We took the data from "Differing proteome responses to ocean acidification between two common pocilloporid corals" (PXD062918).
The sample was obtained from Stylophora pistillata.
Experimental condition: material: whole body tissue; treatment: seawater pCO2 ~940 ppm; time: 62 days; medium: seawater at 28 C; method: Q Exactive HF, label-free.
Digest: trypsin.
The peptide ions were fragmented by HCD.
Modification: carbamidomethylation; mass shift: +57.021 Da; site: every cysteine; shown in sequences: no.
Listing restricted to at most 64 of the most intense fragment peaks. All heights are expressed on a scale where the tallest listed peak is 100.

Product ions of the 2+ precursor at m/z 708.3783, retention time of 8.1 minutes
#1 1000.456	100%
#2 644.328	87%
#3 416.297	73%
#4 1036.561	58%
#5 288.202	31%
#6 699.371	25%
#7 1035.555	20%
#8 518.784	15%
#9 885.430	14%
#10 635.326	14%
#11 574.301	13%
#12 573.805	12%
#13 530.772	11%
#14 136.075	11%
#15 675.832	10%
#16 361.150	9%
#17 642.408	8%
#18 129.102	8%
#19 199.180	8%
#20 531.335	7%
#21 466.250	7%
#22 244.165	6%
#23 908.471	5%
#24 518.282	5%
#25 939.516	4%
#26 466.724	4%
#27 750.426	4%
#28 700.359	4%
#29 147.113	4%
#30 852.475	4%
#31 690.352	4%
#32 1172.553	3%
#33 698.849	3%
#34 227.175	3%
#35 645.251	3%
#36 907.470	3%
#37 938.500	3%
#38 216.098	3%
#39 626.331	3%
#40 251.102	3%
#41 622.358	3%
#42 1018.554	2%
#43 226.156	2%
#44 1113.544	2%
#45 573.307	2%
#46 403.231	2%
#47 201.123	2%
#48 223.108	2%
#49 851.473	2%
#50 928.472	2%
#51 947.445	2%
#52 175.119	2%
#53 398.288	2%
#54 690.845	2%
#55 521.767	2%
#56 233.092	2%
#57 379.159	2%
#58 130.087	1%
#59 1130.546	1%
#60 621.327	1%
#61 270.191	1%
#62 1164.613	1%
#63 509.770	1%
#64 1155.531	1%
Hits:
* IIEEREDDLRK: 99%
Modifications: none | Chemical formula: C59H102N18O22 | Calculated mass: 1414.7416 Da | Share of listed intensity explained: 42% | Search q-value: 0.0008 | Protein match: Spectrin alpha chain, non-erythrocytic 1 (Sptan1, A0A2B4S4N9) | Location: 2233-2243 | Neutral mass: 1414.742 Da
Assignments:
#1 1000.456	100% = b8
#2 644.328	87% = ?
#3 416.297	73% = y3
#4 1036.561	58% = ?
#5 288.202	31% = ?
#6 699.371	25% = prec-18^2
#7 1035.555	20% = ?
#8 518.784	15% = ?
#9 885.430	14% = b7
#10 635.326	14% = b10^2
#11 574.301	13% = ?
#12 573.805	12% = ?
#13 530.772	11% = y8^2
#14 136.075	11% = ?
#15 675.832	10% = ?
#16 361.150	9% = ?
#17 642.408	8% = ?
#18 129.102	8% = y1-18
#19 199.180	8% = a2
#20 531.335	7% = ?
#21 466.250	7% = y7^2
#22 244.165	6% = ?
#23 908.471	5% = ?
#24 518.282	5% = ?
#25 939.516	4% = ?
#26 466.724	4% = ?
#27 750.426	4% = ?
#28 700.359	4% = ?
#29 147.113	4% = y1
#30 852.475	4% = ?
#31 690.352	4% = ?
#32 1172.553	3% = y9-17
#33 698.849	3% = ?
#34 227.175	3% = b2
#35 645.251	3% = ?
#36 907.470	3% = ?
#37 938.500	3% = ?
#38 216.098	3% = ?
#39 626.331	3% = ?
#40 251.102	3% = ?
#41 622.358	3% = ?
#42 1018.554	2% = ?
#43 226.156	2% = ?
#44 1113.544	2% = b9
#45 573.307	2% = ?
#46 403.231	2% = ?
#47 201.123	2% = ?
#48 223.108	2% = ?
#49 851.473	2% = ?
#50 928.472	2% = ?
#51 947.445	2% = ?
#52 175.119	2% = ?
#53 398.288	2% = y3-18
#54 690.845	2% = ?
#55 521.767	2% = y8-18^2
#56 233.092	2% = ?
#57 379.159	2% = ?
#58 130.087	1% = y1-17
#59 1130.546	1% = ?
#60 621.327	1% = ?
#61 270.191	1% = int(LR)
#62 1164.613	1% = ?
#63 509.770	1% = ?
#64 1155.531	1% = ?
Probable co-eluting peptide: YSQPSTGAGVYRK, charge 2, m/z 707.36; its peaks: b2 251.102, b3 379.159, y7 750.426, y8 851.473, y9 938.500, y10 1035.555